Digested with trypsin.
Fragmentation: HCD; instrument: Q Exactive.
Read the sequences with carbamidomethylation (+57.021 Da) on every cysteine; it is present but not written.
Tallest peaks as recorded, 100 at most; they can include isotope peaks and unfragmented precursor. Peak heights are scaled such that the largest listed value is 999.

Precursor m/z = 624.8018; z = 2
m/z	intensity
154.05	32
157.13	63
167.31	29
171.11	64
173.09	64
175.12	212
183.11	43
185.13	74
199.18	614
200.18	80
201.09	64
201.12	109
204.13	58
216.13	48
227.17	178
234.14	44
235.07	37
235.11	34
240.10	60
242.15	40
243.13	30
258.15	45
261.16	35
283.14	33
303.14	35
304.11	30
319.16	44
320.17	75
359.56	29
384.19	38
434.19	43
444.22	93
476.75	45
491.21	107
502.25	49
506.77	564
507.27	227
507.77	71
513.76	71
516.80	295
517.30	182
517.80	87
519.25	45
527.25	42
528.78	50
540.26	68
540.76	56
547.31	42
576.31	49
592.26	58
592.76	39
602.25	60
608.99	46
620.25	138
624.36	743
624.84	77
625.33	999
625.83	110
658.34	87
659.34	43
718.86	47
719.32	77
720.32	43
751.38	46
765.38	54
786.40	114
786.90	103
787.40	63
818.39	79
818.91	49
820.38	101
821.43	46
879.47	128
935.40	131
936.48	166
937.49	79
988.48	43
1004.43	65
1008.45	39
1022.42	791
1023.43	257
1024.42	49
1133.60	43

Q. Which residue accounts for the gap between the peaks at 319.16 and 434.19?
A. The gap amounts to 115.03; the matching residue is aspartate (D) at residue mass 115.03.

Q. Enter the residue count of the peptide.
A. 12 residues.

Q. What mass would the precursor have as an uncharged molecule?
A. Result 1247.589 Da; calc: (m/z − 1.00728) × 2.

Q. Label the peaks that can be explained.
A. 204.13: y2; 319.16: y3; 434.19: y4; 491.21: y5; 620.25: y6; 719.32: y7; 820.38: y8; 935.40: y9; 1022.42: y10; 227.17: b2; 602.25: y6-H2O; 1004.43: y10-H2O; 199.18: a2; 304.11: internal SDT; 200.18: a2 iso1; 720.32: y7 iso1; 1023.43: y10 iso1

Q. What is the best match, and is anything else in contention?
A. LISDTVEGDDGK - almost certain, 99%

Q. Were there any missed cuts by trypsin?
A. No site was missed.

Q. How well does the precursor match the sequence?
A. The calculated m/z comes out at 624.8013, for an error of +0.7 ppm.

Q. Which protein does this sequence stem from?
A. Protein OSB2, chloroplastic-like (LOC104221540, A0A1U7VWZ0, Nicotiana sylvestris), residues 165 to 176.

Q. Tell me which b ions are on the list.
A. b2.